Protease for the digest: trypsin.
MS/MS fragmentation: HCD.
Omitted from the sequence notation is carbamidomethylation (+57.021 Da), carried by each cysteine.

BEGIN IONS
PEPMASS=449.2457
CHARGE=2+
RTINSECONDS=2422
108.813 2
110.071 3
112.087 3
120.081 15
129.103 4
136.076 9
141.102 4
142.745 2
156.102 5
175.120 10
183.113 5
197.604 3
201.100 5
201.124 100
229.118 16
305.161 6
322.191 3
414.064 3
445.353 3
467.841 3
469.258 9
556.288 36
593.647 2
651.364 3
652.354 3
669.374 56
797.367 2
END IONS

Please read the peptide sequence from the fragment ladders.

The 2+ precursor ion, m/z 449.2457, has neutral mass 896.477 Da.

y ladder from the C-terminus, baseline water + proton = 19.018:
y1 175.120: +156.102 = R
y2 322.191: +147.071 = F
y3 469.258: +147.067 = F
y4 556.288: +87.030 = S
y5 669.374: +113.086 = L/I
Step from the final y ion to the whole peptide (MH+): 228.11 = a gap that could be D + L/I, or E + V, or M + P

Partial sequence: [228.11]LSFFR. Each L may be isoleucine.

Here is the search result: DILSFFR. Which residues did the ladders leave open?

228.11 Da is DI, whose residues add up to 228.111.
The whole peptide comes to 896.476 Da, against 896.477 measured.

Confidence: near certain, 99%
Marked peaks: 112.087 -> R-NH3 immonium | 120.081 -> F immonium | 175.120 -> y1 | 201.124 -> a2 | 229.118 -> b2 | 305.161 -> y2-NH3 | 322.191 -> y2 | 469.258 -> y3 | 556.288 -> y4 | 651.364 -> y5-H2O | 652.354 -> y5-NH3 | 669.374 -> y5